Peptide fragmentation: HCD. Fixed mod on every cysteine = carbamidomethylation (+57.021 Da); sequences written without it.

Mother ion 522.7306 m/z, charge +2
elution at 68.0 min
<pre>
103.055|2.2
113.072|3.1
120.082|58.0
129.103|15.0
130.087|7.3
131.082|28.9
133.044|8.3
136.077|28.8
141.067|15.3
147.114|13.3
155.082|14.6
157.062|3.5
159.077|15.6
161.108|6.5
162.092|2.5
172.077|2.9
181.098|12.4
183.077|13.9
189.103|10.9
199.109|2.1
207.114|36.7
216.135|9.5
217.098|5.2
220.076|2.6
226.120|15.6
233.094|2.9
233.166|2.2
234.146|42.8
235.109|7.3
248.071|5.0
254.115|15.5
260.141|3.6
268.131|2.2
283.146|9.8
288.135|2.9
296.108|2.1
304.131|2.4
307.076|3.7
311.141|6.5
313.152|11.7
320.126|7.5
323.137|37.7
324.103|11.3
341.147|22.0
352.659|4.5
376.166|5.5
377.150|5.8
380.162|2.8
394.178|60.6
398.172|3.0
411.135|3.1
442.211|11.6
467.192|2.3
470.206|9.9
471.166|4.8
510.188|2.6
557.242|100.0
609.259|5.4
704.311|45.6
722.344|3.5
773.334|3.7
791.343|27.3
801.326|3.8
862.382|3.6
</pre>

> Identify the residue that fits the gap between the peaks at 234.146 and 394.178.
The gap amounts to 160.032; the matching residue is cysteine (C) with carbamidomethylation at residue mass 160.031.

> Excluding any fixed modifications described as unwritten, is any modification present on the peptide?
Yes, cyclisation to pyroglutamate on the N-terminus.

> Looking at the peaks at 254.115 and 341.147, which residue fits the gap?
The match is serine (S): gap 87.032, residue mass 87.032.

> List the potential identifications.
{"(-17.03)-QAASFYCSK": "99%"}

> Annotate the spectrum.
147.114  y1+
234.146  y2+
394.178  y3+
557.242  y4+
704.311  y5+
352.659  y5++
791.343  y6+
862.382  y7+
183.077  b2+
254.115  b3+
341.147  b4+
129.103  y1-H2O+
130.087  y1-NH3+
216.135  y2-H2O+
376.166  y3-H2O+
377.150  y3-NH3+
773.334  y6-H2O+
323.137  b4-H2O+
470.206  b5-H2O+
155.082  a2+
226.120  a3+
313.152  a4+
131.082  internal-AS-CO
141.067  internal-AS-H2O
159.077  internal-AS
207.114  internal-SF-CO
217.098  internal-SF-H2O
220.076  internal-CS-CO
235.109  internal-SF
248.071  internal-CS
283.146  internal-FY-CO
296.108  internal-YC-CO
311.141  internal-FY
324.103  internal-YC
380.162  internal-SFY-H2O
398.172  internal-SFY
411.135  internal-YCS
120.082  imm. F
133.044  imm. C(cam)
136.077  imm. Y

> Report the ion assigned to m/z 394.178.
The ion y3+ accounts for m/z 394.178: the last 3 residues (CSK), charge 1+.

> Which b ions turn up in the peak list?
b2, b3 and b4.

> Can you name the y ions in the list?
y1, y2, y3, y4, y5, y6 and y7.